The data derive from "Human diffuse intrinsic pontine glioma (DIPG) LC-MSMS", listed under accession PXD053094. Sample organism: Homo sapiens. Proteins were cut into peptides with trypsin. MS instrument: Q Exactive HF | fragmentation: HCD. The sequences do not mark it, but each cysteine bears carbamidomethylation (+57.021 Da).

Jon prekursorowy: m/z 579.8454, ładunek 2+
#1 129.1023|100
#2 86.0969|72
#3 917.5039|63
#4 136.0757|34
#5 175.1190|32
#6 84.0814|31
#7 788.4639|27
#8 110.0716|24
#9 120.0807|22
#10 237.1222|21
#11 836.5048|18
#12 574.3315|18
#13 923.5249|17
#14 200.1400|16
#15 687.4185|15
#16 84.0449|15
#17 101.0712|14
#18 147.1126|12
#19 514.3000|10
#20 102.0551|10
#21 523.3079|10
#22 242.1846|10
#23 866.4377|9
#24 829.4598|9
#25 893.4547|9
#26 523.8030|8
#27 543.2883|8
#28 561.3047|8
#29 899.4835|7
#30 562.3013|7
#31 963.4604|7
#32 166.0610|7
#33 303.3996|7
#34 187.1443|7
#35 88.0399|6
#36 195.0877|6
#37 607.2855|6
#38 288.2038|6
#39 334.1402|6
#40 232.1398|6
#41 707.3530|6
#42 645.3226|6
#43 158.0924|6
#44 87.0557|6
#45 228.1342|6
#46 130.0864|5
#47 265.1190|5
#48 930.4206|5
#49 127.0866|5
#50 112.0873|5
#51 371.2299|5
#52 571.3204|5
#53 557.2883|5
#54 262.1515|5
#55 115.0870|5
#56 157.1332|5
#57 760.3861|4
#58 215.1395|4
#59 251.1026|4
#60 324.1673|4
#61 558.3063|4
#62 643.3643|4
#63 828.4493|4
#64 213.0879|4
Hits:
1. LKETLAQLSR	very strong, 99%
Mass error: -0.5 ppm
Cleavages seen: 7 of 9
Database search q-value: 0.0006
Protein match: Protein ECT2 (ECT2, Q9H8V3)
Measured neutral mass: 1157.676 Da
Order not fixed by the main ion series: A6-L8
Fragment ions:
- 86.0969: imm(L/I)
- 917.5039: y8
- 175.1190: y1
- 84.0814: imm(K-NH3)
- 788.4639: y7
- 574.3315: y5
- 687.4185: y6
- 84.0449: imm(E-H2O)
- 101.0712: imm(Q)
- 514.3000: y9-H2O 2+
- 102.0551: imm(E)
- 523.3079: y9 2+
- 242.1846: b2
- 158.0924: y1-NH3
- 112.0873: imm(R-NH3)
- 371.2299: b3
- 262.1515: y2